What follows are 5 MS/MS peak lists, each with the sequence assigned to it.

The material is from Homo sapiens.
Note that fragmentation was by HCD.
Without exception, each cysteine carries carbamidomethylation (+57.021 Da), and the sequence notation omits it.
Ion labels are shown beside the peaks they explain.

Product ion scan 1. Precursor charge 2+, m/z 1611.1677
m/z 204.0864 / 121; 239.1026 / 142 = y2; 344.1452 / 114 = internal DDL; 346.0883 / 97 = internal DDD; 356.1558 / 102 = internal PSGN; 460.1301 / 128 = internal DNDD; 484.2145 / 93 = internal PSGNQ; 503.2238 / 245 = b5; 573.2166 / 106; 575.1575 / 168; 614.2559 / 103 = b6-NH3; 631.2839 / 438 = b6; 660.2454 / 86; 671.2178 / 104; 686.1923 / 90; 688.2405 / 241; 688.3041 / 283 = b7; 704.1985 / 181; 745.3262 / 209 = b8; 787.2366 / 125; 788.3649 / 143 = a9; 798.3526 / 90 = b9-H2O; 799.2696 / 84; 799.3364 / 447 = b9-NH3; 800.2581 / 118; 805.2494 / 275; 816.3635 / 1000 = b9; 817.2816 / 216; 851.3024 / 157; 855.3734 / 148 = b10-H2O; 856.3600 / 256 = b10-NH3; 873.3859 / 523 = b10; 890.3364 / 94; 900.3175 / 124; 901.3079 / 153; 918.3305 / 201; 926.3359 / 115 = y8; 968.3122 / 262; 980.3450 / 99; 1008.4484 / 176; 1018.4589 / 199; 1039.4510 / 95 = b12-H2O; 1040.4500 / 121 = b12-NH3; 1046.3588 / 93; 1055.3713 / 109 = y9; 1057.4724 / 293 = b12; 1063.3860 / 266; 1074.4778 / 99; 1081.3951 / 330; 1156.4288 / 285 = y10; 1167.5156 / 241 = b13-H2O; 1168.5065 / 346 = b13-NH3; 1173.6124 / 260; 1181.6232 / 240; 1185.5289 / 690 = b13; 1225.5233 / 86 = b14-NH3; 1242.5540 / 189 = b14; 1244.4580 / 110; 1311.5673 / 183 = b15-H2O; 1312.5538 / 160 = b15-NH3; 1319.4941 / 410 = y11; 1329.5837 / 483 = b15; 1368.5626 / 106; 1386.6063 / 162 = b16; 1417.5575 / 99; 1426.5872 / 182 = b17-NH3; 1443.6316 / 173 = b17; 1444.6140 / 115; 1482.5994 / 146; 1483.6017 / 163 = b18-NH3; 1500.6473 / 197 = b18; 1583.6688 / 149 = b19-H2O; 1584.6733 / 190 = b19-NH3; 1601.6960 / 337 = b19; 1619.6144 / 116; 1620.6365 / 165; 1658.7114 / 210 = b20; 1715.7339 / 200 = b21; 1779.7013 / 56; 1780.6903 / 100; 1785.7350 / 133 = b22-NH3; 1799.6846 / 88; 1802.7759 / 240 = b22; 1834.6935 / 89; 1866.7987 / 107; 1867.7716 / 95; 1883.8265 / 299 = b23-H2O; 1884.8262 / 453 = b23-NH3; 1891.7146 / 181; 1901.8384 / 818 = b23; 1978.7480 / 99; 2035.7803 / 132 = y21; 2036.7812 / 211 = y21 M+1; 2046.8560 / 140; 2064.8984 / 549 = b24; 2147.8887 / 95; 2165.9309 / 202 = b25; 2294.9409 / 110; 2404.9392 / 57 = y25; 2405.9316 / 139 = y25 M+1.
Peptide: FPSGNQGGAGPSQGSGGGTGGSVYTEDNDDDLYG selected as M+1 (probable, 90%)
Molecular formula: C132H190N38O57; Matched intensity: 67%

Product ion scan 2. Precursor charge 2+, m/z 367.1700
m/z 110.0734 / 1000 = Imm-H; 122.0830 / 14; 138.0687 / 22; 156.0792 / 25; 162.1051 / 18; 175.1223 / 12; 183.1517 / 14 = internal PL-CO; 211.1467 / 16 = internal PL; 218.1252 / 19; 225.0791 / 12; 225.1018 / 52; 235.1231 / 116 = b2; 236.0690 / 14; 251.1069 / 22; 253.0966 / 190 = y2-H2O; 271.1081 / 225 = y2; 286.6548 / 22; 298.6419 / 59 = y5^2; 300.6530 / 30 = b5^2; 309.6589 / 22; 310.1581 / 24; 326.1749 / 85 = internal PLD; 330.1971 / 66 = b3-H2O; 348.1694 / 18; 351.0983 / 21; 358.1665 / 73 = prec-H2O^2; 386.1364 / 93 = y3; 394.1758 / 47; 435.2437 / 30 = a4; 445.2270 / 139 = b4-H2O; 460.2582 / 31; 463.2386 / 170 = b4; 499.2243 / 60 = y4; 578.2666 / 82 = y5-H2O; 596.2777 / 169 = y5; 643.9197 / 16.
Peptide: HPLDHD (confident, 98%)
Molecular formula: C31H44N10O11; Matched intensity: 86%

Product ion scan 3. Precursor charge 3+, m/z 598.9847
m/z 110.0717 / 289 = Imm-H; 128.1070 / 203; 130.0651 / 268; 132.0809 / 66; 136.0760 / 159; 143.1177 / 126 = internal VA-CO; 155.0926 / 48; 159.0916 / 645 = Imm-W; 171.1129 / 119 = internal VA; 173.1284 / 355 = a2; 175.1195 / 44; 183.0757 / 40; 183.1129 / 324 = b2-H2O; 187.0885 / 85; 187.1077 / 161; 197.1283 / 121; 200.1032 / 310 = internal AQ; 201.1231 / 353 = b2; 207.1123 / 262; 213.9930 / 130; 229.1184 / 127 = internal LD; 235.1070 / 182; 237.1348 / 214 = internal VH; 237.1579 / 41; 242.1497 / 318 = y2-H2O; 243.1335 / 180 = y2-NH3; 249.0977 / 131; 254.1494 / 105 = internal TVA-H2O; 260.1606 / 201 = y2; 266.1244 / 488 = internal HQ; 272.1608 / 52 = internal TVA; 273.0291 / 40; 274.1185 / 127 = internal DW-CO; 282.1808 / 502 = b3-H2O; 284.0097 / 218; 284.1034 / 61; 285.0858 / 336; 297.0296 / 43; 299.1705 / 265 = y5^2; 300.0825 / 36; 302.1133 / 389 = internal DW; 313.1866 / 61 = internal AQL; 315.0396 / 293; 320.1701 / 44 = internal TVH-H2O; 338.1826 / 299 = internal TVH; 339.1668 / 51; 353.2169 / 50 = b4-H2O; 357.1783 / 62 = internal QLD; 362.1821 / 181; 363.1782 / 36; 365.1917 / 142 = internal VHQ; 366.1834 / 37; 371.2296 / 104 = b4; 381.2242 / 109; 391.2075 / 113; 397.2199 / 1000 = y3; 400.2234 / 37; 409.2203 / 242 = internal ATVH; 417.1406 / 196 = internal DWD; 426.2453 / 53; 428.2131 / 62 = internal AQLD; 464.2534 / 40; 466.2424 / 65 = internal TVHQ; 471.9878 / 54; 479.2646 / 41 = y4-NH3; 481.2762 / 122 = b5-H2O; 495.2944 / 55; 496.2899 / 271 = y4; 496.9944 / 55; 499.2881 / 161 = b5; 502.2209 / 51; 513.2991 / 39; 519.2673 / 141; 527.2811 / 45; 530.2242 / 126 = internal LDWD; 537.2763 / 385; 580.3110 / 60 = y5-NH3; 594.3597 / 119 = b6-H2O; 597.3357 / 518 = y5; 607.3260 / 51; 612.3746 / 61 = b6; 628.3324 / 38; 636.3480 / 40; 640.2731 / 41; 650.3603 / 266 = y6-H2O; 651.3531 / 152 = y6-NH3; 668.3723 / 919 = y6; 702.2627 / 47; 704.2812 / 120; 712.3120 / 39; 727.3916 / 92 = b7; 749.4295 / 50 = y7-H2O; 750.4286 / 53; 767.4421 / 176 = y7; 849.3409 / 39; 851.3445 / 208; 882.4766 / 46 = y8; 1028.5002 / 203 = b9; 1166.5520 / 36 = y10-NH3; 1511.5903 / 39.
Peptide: VTVAQLDWDVATVHQL (confident, 99%)
Molecular formula: C81H127N21O25; Matched intensity: 69%

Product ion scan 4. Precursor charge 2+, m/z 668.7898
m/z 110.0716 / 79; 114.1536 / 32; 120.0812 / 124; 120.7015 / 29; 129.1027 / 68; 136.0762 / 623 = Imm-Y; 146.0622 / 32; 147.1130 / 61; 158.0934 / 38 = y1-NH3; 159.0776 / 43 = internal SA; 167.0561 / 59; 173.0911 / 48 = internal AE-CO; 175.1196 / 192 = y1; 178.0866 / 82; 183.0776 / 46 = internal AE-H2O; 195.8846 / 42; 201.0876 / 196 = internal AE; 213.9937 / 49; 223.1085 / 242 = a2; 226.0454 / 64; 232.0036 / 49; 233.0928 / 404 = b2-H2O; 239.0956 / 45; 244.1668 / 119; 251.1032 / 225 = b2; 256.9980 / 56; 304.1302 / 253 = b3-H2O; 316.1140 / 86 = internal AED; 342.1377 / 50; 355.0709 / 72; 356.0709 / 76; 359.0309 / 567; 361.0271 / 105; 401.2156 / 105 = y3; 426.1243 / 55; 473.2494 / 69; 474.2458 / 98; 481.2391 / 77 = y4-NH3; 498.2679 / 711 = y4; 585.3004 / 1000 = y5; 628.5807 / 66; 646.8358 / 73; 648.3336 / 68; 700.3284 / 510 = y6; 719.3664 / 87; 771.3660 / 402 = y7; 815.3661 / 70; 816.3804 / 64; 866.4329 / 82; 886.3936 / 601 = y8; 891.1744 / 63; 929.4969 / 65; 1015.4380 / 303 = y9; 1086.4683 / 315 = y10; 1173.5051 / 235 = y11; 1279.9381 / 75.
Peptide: YSAEDADSPPER (confident, 99%)
Molecular formula: C55H81N15O24; Matched intensity: 70%

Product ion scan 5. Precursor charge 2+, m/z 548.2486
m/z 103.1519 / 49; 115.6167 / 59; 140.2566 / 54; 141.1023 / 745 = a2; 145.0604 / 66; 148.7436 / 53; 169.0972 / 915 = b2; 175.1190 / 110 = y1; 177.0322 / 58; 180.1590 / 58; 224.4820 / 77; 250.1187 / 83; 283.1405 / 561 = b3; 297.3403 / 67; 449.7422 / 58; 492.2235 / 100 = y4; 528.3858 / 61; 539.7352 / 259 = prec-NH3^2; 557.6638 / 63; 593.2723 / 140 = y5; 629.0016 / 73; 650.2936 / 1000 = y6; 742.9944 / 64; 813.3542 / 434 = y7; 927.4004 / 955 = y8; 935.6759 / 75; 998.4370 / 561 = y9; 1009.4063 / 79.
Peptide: PANYGTGMER (confident, 99%)
Molecular formula: C45H70N14O16S; Matched intensity: 84%